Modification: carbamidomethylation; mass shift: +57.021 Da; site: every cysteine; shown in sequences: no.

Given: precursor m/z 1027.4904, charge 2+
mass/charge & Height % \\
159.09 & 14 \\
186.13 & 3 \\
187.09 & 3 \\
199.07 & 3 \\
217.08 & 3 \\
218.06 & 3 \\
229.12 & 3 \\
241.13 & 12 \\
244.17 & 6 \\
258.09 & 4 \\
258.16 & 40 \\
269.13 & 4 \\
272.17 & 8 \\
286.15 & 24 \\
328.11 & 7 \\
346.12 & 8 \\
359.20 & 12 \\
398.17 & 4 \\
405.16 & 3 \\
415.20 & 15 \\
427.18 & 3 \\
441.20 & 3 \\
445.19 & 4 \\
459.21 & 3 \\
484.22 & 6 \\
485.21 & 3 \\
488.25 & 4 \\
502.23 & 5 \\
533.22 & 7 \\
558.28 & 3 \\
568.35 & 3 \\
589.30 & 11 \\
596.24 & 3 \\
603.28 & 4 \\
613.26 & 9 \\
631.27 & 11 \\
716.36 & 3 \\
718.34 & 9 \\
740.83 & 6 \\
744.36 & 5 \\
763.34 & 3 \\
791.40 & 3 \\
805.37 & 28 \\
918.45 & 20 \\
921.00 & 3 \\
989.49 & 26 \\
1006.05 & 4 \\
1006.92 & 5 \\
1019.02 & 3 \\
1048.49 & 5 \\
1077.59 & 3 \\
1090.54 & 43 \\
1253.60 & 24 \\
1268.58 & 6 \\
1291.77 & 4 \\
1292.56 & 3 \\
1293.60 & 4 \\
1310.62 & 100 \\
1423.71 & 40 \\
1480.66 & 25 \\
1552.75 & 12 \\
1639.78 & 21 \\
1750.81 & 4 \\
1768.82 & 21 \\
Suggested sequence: WVESEIGYTALSETESPR 99%
Molecular formula: C90H136N22O33
Precursor mass error: +1.1 ppm
Share of listed intensity explained: 80%
Bond coverage: 15 of 17
Protein match: Sulfotransferase 2A1 (SULT2A1, Q06520)
Residues: 77-94
Species: Homo sapiens
Stretches of unproven order: W1-V2, P17-R18
Annotation:
- imm W, 159.09
- internal-ES-H2O, 199.07
- internal-ES, 217.08
- internal-VE, 229.12
- a2, 258.16
- y2, 272.17
- b2, 286.15
- internal-ESE-H2O, 328.11
- internal-ESE, 346.12
- y3, 359.20
- b3, 415.20
- internal-VESE, 445.19
- internal-ESEI, 459.21
- b4-H2O, 484.22
- y4, 488.25
- b4, 502.23
- y5, 589.30
- a5, 603.28
- b5-H2O, 613.26
- b5, 631.27
- a6, 716.36
- y6, 718.34
- b6, 744.36
- y7, 805.37
- y8, 918.45
- y9, 989.49
- y10, 1090.54
- y11, 1253.60
- y12-NH3, 1293.60
- y12, 1310.62
- y13, 1423.71
- y14, 1552.75
- y15, 1639.78
- y16-H2O, 1750.81
- y16, 1768.82

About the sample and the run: The sample under study is from Homo sapiens. How were the ions fragmented? By HCD.